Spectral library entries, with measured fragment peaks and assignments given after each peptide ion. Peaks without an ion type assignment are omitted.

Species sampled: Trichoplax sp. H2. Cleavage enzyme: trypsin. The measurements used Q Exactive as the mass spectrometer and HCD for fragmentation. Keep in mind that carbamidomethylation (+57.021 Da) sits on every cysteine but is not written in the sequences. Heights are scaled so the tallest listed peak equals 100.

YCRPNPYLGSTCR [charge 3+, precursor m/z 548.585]
86.097	100	imm. L/I
87.056	18	imm. N
136.076	76	imm. Y
158.092	5	y1-NH3
175.119	30	y1
318.121	4	y2-NH3
346.149	18	b5 2+
394.677	17	b6 2+
523.235	4	y4
580.250	57	y5
691.298	43	b5
693.335	48	y6
Est. probability: 99%